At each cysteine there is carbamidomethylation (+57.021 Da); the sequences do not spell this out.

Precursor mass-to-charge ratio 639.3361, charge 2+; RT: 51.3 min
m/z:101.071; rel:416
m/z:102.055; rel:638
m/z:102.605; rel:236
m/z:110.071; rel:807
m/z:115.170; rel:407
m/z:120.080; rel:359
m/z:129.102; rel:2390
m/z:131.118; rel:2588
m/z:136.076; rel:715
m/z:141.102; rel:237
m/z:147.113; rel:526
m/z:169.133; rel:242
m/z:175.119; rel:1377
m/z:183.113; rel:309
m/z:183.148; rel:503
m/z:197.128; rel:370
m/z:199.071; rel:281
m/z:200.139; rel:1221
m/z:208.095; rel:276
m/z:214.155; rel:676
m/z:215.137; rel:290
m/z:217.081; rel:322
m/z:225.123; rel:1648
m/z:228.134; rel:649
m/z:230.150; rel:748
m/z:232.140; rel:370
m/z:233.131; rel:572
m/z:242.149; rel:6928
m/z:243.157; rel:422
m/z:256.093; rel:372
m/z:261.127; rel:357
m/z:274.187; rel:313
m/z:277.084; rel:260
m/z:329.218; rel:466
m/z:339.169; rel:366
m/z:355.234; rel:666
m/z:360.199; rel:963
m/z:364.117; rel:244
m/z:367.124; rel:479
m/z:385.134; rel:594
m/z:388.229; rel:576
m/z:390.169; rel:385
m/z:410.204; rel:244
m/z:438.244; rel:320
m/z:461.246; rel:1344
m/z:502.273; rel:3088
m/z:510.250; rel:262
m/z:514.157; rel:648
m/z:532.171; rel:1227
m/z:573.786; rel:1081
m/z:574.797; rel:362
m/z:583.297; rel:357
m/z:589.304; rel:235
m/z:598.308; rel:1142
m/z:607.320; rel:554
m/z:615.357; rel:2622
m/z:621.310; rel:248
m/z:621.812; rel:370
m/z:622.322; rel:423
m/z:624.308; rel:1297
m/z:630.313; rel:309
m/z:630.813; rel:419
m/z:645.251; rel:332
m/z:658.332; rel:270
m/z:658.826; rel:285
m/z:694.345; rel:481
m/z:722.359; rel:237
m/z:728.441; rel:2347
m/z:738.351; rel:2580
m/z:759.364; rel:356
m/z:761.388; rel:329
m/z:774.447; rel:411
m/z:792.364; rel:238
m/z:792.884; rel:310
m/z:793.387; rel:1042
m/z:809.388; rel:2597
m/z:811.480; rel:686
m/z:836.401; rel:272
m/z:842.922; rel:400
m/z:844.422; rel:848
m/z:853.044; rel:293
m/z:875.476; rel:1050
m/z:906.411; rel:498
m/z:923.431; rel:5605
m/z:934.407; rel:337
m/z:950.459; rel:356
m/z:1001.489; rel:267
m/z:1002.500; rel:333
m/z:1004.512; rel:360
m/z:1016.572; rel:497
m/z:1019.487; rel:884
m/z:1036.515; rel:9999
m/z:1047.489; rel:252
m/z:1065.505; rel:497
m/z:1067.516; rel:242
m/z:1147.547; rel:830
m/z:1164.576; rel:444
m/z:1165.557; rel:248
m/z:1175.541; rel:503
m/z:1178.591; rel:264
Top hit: IQLNANYTGAGR, 99%
Chemical formula: C54H88N18O18 | Calculated mass: 1276.6524 Da | Error: +4.1 ppm | Share of listed intensity explained: 50% | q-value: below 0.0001 | Observed mass: 1276.658 Da | Residues the ladder does not order: G9-A10
Ion assignments: {"175.119": "y1", "232.140": "y2", "360.199": "y4", "461.246": "y5", "624.308": "y6", "738.351": "y7", "809.388": "y8", "923.431": "y9", "1036.515": "y10", "1164.576": "y11", "242.149": "b2", "355.234": "b3", "792.364": "y8-NH3", "906.411": "y9-NH3", "1019.487": "y10-NH3", "510.250": "y10-NH3++", "1147.547": "y11-NH3", "573.786": "y11-H2O++", "225.123": "b2-NH3", "214.155": "a2", "630.813": "p-NH3++", "200.139": "internal-LN-CO", "228.134": "internal-LN", "101.071": "imm. Q", "136.076": "imm. Y"}
Probable co-eluting peptide: EGSEM[Oxidation]LINNVR, charge 2, m/z 639.31; its peaks: y2 274.187, y3 388.229, y4 502.273, y5 615.357, y6 728.441, y7 875.476, y8 1004.512

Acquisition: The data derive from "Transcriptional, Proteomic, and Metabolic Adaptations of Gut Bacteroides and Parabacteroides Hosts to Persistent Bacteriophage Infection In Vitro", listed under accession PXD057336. Protein cleavage by trypsin. Instrument: Orbitrap Exploris 480 (fragmentation by HCD).